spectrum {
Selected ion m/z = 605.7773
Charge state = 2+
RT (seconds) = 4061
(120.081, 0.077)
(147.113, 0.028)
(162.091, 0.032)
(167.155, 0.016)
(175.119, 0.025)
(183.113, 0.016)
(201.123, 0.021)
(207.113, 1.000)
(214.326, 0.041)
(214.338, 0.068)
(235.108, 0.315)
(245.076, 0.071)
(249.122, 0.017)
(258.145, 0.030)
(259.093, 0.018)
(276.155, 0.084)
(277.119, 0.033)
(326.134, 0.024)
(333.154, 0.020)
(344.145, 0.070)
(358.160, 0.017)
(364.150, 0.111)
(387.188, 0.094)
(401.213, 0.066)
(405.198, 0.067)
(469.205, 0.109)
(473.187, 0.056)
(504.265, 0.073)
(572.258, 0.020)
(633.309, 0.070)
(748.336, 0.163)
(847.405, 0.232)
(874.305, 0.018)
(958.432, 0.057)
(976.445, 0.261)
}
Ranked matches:
1) SFEVDEVEEK | very high, 99%
Modifications: none
Precursor mass error: -0.1 ppm
Explained intensity: 87%
Protein match: Uncharacterized protein (AWC38_SpisGene4534, A0A2B4SQ90)
Residues: 100-109
Species: Stylophora pistillata
Observed mass: 1209.540 Da
Order taken from the database: S1-F2
What each peak is:
F immonium 120.081
y1 147.113
a2 207.113
b2 235.108
internal-DE 245.076
internal-FE-CO 249.122
y2-H2O 258.145
internal-EE 259.093
y2 276.155
internal-FE 277.119
internal-EVD-H2O 326.134
internal-EVD 344.145
internal-EVE 358.160
b3 364.150
y3-H2O 387.188
y3 405.198
internal-EVDE 473.187
y4 504.265
y5 633.309
y6 748.336
y7 847.405
y8-H2O 958.432
y8 976.445

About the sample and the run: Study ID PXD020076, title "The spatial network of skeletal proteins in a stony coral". Sample organism: Stylophora pistillata. Experimental condition: material: skeleton (cleaned skeletal powder); treatment: BS3 cross-linking; extract: EDTA-soluble skeletal organic matrix. Proteolysis was carried out with trypsin. Data were collected on Q Exactive HF.